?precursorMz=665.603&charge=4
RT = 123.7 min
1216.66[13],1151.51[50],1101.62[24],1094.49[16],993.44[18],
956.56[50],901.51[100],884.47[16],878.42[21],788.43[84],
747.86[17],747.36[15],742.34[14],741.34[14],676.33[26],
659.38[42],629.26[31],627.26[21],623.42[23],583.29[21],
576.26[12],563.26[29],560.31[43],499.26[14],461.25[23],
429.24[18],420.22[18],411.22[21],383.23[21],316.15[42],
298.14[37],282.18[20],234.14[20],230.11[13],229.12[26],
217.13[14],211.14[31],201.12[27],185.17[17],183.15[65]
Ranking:
1) KKGPLVFGEPIAASLGTDGTHYWSK (confidence 0.90)
PTMs: none | Formula: C123H187N31O35 | Monoisotopic mass: 2658.3806 Da | Intensity explained: 30% | Backbone bonds with an ion: 10 of 24 | Protein's organism: Mus musculus | Precursor neutral mass: 2658.383 Da | Order not shown by the fragments: K1-V6, F7-E9, P10-I11, A12-L15, G19-H21, S24-K25
Annotated peaks: 230.11 int(AAS); 234.14 y2+; 282.18 int(PIA); 411.22 int(EPIA); 420.22 y3+; 576.26 y10++; 583.29 y4+; 623.42 b6+; 747.36 y14++; 747.86 y14++ 13C; 878.42 y7+; 956.56 b9+; 993.44 y8+; 1094.49 y9+; 1151.51 y10+

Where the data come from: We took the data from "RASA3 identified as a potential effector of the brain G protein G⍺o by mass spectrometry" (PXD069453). Sample from Mus musculus. Conditions of this sample: material: whole brain lysate immunoprecipitate; treatment: anti-Gαo IP, GDP; dose: 100 µM nucleotide; extract: gel plug in-gel tryptic digest. Digest: trypsin. The fragmentation method was HCD, and the measurements were made on Q Exactive Plus.